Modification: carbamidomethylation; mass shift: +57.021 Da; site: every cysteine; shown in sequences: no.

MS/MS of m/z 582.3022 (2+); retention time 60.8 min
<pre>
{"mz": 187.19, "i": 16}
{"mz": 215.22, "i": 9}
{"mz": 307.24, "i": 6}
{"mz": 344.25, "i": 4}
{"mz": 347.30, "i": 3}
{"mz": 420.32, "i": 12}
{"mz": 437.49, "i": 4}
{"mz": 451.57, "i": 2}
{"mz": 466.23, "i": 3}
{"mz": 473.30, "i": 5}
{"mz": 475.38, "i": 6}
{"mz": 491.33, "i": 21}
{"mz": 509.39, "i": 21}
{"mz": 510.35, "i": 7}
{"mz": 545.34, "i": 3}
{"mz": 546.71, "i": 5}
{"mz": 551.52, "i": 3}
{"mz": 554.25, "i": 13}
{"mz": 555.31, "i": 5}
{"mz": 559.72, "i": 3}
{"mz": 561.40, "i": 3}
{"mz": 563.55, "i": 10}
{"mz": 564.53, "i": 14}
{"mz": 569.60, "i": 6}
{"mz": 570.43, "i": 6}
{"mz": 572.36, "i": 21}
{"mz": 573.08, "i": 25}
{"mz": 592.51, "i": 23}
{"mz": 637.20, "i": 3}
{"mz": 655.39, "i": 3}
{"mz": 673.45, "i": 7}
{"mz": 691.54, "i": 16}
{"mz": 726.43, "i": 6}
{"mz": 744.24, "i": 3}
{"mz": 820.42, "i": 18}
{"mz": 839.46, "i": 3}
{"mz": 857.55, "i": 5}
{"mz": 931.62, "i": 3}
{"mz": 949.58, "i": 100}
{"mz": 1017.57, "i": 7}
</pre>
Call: TIEEVTALCK
Match confidence: 99%
PTMs: only the fixed ones | Formula: C49H86N12O18S | Explained intensity: 69% | Backbone bonds with an ion: 8 of 9 | Protein match: Phosphoribomutase (PRM15, Q03262) | Protein's organism: Saccharomyces cerevisiae
Marked peaks:
<pre>
{"mz": 187.19, "i": 16} <a2>
{"mz": 215.22, "i": 9} <b2>
{"mz": 307.24, "i": 6} <y2>
{"mz": 344.25, "i": 4} <b3>
{"mz": 347.30, "i": 3} <?>
{"mz": 420.32, "i": 12} <y3>
{"mz": 437.49, "i": 4} <?>
{"mz": 451.57, "i": 2} <?>
{"mz": 466.23, "i": 3} <?>
{"mz": 473.30, "i": 5} <?>
{"mz": 475.38, "i": 6} <y8++>
{"mz": 491.33, "i": 21} <y4>
{"mz": 509.39, "i": 21} <?>
{"mz": 510.35, "i": 7} <?>
{"mz": 545.34, "i": 3} <?>
{"mz": 546.71, "i": 5} <?>
{"mz": 551.52, "i": 3} <?>
{"mz": 554.25, "i": 13} <b5-H2O>
{"mz": 555.31, "i": 5} <b5-H2O isotope>
{"mz": 559.72, "i": 3} <?>
{"mz": 561.40, "i": 3} <?>
{"mz": 563.55, "i": 10} <?>
{"mz": 564.53, "i": 14} <?>
{"mz": 569.60, "i": 6} <?>
{"mz": 570.43, "i": 6} <?>
{"mz": 572.36, "i": 21} <b5>
{"mz": 573.08, "i": 25} <?>
{"mz": 592.51, "i": 23} <y5>
{"mz": 637.20, "i": 3} <?>
{"mz": 655.39, "i": 3} <b6-H2O>
{"mz": 673.45, "i": 7} <?>
{"mz": 691.54, "i": 16} <y6>
{"mz": 726.43, "i": 6} <b7-H2O>
{"mz": 744.24, "i": 3} <?>
{"mz": 820.42, "i": 18} <y7>
{"mz": 839.46, "i": 3} <b8-H2O>
{"mz": 857.55, "i": 5} <b8>
{"mz": 931.62, "i": 3} <y8-H2O>
{"mz": 949.58, "i": 100} <y8>
{"mz": 1017.57, "i": 7} <b9>
</pre>

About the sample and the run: The origin of the sample is Saccharomyces cerevisiae. Digest: trypsin. Instrument used: LTQ Orbitrap. Expect fragment mass errors of up to 0.5 m/z.